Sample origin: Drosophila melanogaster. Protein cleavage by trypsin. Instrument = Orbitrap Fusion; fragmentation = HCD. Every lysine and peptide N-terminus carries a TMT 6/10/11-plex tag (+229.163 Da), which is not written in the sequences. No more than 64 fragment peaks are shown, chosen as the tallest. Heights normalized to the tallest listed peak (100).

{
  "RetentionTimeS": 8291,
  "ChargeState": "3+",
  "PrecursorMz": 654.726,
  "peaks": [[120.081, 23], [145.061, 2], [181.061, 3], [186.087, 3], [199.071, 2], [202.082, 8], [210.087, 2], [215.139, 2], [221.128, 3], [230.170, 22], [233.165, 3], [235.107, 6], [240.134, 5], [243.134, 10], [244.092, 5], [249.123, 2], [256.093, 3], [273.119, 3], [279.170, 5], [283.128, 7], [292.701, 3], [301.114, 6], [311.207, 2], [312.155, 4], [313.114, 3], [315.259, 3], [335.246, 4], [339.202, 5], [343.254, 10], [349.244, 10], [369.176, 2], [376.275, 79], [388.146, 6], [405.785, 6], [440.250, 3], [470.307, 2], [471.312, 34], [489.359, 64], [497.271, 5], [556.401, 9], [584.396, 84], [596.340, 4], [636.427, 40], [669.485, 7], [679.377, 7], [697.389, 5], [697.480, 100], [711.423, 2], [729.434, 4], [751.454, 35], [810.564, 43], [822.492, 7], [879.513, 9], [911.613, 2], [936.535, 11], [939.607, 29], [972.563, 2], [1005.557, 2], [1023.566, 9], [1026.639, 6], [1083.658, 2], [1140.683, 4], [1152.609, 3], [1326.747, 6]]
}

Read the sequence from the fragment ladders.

The precursor sits at m/z 654.726 with charge 3+, so the neutral mass is 1961.156 Da.

Starting from water plus a proton (19.018), the y series reads from the C-terminus:
y1 376.275: +357.257 = K(+229.16)
y2 489.359: +113.084 = L/I
y3 636.427: +147.068 = F
y4 751.454: +115.027 = D
y5 822.492: +71.038 = A
y6 879.513: +57.021 = G
y7 936.535: +57.022 = G
y8 1023.566: +87.031 = S
y9 1152.609: +129.043 = E
Delta mass, final y ion to intact peptide (MH+): 809.55 = a gap (residues unknown)

In the b series, reading runs from the N-terminus and begins at a proton (1.007):
b1 343.254: +342.247 = L/I with the terminal +229.16
b2 471.312: +128.058 = Q
b3 584.396: +113.084 = L/I
b4 697.480: +113.084 = L/I
b5 810.564: +113.084 = L/I
b6 939.607: +129.043 = E
b7 1026.639: +87.032 = S
b8 1083.658: +57.019 = G
b9 1140.683: +57.025 = G
b 1326.747: +186.064 = a gap that may be W, or A + D, or E + G (this step gives no order)
Last b ion to MH+ minus water: 617.41 = a gap (residues unknown)

Record: peptide IQLILESGGADFLK, matched; mass 1961.160 Da, calculated. The masses do not tell L from I, so that choice is not read from the ladders.

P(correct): 0.99
Fragment matches:
- 120.08: immonium F
- 145.06: int. SG
- 186.09: int. GGA
- 202.08: int. SGG
- 215.14: int. LE-CO
- 230.17: whole tag
- 243.13: int. LE
- 244.09: int. GAD
- 273.12: int. SGGA
- 301.11: int. GGAD
- 315.26: a1
- 343.25: b1
- 376.28: y1
- 471.31: b2
- 489.36: y2
- 556.40: a3
- 584.40: b3
- 636.43: y3
- 669.49: a4
- 697.48: b4
- 751.45: y4
- 810.56: b5
- 822.49: y5
- 879.51: y6
- 911.61: a6
- 936.54: y7
- 939.61: b6
- 1005.56: y8-H2O
- 1023.57: y8
- 1026.64: b7
- 1083.66: b8
- 1140.68: b9
- 1152.61: y9
- 1326.75: b11